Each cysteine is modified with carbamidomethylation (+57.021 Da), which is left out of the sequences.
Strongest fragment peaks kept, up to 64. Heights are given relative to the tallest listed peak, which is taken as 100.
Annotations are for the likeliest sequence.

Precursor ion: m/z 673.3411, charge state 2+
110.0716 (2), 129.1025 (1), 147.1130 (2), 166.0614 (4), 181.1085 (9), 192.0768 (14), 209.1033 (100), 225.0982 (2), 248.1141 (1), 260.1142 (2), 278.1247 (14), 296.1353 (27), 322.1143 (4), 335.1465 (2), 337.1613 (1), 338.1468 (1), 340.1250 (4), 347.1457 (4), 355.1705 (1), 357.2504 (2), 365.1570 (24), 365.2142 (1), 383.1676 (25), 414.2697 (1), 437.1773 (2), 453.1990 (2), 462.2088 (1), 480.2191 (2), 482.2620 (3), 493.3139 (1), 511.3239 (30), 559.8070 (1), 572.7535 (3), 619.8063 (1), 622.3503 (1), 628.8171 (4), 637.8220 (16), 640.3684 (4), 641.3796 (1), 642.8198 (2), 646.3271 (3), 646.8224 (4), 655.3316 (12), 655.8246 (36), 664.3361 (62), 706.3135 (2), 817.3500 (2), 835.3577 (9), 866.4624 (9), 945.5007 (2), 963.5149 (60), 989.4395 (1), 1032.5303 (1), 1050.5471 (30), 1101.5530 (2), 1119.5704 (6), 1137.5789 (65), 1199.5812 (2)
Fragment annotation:
110.0716 → imm H
129.1025 → y1-H2O
147.1130 → y1
181.1085 → a2
209.1033 → b2
225.0982 → int. HS
278.1247 → b3-H2O
296.1353 → b3
355.1705 → a4
357.2504 → y3
365.1570 → b4-H2O
383.1676 → b4
414.2697 → y4
453.1990 → int. PPEE
462.2088 → b5-H2O
480.2191 → b5
482.2620 → y9++
511.3239 → y5
622.3503 → y6-H2O
628.8171 → y12-H2O++
637.8220 → y12++
640.3684 → y6
664.3361 → prec-H2O++
706.3135 → b7
817.3500 → b8-H2O
835.3577 → b8
866.4624 → y8
945.5007 → y9-H2O
963.5149 → y9
989.4395 → b10
1032.5303 → y10-H2O
1050.5471 → y10
1119.5704 → y11-H2O
1137.5789 → y11
Peptide: AHSSPPEEPGPLK
Reliability: 99%
Calculated monoisotopic mass: 1344.6674 Da | Residues whose order the peaks leave open: P6-E7, P11-L12

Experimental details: The sample: run type: standard. Which fragmentation method? HCD. Origin: chemical peptide synthesis.